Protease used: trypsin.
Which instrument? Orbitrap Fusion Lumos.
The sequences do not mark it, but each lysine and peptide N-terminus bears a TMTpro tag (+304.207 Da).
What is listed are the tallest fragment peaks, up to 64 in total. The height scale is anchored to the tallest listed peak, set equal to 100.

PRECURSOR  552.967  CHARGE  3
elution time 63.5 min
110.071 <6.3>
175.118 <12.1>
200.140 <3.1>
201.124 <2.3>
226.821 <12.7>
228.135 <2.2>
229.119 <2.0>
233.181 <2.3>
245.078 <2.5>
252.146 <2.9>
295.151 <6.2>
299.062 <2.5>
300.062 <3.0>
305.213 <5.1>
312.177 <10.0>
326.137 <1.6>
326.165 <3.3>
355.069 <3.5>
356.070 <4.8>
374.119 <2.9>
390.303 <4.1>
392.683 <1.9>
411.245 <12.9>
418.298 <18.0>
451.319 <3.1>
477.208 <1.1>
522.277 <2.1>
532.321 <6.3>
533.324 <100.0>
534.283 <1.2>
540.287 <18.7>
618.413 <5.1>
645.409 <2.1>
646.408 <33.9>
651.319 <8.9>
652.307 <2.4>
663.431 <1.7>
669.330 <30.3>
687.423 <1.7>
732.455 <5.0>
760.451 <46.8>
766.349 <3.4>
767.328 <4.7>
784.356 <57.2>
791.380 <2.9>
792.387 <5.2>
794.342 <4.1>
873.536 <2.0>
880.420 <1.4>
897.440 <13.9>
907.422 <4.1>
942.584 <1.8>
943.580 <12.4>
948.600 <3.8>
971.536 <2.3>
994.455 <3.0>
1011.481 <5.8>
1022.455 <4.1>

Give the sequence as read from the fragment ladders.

The 3+ precursor ion, m/z 552.967, has neutral mass 1655.879 Da.

y series, read from the C-terminus, beginning at water plus a proton (19.018):
y1 175.118: +156.100 = R
y2 312.177: +137.059 = H
y3 411.245: +99.068 = V
y4 540.287: +129.042 = E
y5 669.330: +129.043 = E
y6 784.356: +115.026 = D
y7 897.440: +113.084 = L/I
y8 1011.481: +114.041 = N
Remaining mass between the last y ion and MH+: 645.41 = a stretch of undetermined residues

From the N-terminus, the b series, with one proton (1.007) as its origin:
b1 418.298: +417.291 = L/I with the terminal +304.21
b2 533.324: +115.026 = D
b3 646.408: +113.084 = L/I
b4 760.451: +114.043 = N
b5 873.536: +113.085 = L/I

With a calculated mass of 1655.880 Da, LDINIDEEVHR is the matched peptide. The ladders do not distinguish L from I.

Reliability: 99%
Fragment annotation: imm. H (110.071), y1+ (175.118), internal IN-CO (200.140), internal DI-CO (201.124), internal IN (228.135), internal DI (229.119), internal DE (245.078), y2-NH3+ (295.151), tag ion (305.213), y2+ (312.177), y5-H2O++ (326.165), internal DEE (374.119), a1+ (390.303), y6++ (392.683), y3+ (411.245), b1+ (418.298), y4-H2O+ (522.277), b2+ (533.324), y4+ (540.287), a3+ (618.413), b3+ (646.408), y5-H2O+ (651.319), y5-NH3+ (652.307), y5+ (669.330), a4+ (732.455), b4+ (760.451), y6-H2O+ (766.349), y6-NH3+ (767.328), y6+ (784.356), b5+ (873.536), y7-NH3+ (880.420), y7+ (897.440), b6-NH3+ (971.536), y8-NH3+ (994.455), y8+ (1011.481)